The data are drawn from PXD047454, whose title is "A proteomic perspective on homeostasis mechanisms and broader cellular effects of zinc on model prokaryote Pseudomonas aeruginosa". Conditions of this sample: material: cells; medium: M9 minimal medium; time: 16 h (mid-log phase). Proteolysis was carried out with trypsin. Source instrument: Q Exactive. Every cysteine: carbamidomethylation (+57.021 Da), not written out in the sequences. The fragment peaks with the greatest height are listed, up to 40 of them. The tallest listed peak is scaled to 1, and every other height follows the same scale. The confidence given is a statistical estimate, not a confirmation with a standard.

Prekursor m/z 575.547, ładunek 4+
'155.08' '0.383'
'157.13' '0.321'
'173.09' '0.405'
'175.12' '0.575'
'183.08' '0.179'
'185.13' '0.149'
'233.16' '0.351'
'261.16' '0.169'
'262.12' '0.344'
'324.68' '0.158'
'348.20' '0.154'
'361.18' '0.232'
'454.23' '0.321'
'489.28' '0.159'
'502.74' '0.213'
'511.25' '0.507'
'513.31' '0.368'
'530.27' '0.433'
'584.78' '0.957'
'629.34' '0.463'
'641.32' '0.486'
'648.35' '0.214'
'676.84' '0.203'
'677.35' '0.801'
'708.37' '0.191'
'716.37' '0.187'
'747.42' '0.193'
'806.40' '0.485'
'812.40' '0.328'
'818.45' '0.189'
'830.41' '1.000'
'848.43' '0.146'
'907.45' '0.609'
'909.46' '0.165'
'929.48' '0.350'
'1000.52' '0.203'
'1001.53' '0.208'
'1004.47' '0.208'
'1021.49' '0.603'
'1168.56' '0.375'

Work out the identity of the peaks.
int. AI-CO = 157.13; a2 = 173.09; y1 = 175.12; b2-H2O = 183.08; int. AI = 185.13; int. IF-CO = 233.16; int. IF = 261.16; int. FN = 262.12; int. PLH = 348.20; y3 = 361.18; y8 2+ = 454.23; y4 = 489.28; y9-NH3 2+ = 502.74; y9 2+ = 511.25; b5-H2O = 530.27; y10 2+ = 584.78; b6-H2O = 629.34; y11 2+ = 641.32; int. PLHVSN = 648.35; y12 2+ = 676.84; y6 = 677.35; b7-H2O = 716.37; y7 = 806.40; b8-H2O = 830.41; b8 = 848.43; y8 = 907.45; b9-H2O = 929.48; b10-H2O = 1000.52; y18 2+ = 1001.53; y9-NH3 = 1004.47; y9 = 1021.49; y10 = 1168.56

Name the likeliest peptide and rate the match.
EAPLHVSNVAIFNTETSKADR
Probability correct: 99%